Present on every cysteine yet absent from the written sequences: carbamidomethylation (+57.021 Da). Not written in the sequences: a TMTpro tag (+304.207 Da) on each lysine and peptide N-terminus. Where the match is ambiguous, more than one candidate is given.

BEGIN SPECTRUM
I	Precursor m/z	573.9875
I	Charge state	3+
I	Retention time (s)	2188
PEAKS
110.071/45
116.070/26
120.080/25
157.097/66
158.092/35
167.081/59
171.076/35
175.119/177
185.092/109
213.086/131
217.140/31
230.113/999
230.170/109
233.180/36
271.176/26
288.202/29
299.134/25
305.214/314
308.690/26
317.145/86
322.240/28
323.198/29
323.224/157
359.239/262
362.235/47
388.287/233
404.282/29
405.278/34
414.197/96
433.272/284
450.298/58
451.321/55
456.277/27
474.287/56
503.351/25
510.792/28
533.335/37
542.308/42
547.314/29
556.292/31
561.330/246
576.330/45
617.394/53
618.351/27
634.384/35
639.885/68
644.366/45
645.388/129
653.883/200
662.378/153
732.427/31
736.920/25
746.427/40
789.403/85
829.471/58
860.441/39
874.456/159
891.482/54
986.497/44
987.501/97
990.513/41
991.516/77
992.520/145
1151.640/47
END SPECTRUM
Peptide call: QQTPDKPSPN (secure)
Mods: only the fixed ones
Intensity explained: 56%
Backbone bonds with an ion: 7 of 9
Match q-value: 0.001
Source protein: Cadherin-13 (CDH13, P55290)
Protein positions: 288-297
Precursor neutral mass: 1718.941 Da
Peak labels:
  230.11 y2
  317.15 y3
  414.20 y4
  433.27 b1
  561.33 b2
  662.38 b3
  874.46 b5
  653.88 b6++
  213.09 y2-NH3
  299.13 y3-H2O
  829.47 y5-NH3
  644.37 b3-H2O
  736.92 b8-H2O++
  405.28 a1
  533.34 a2
  634.38 a3
  157.10 internal-PS-CO
  167.08 internal-PS-H2O
  185.09 internal-PS
  617.39 internal-KPS
  645.39 internal-PDK
  305.21 tag ion

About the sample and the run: Taxonomy: Homo sapiens. The protease here was trypsin. The fragmentation method was HCD, and the measurements were made on Orbitrap Exploris 480.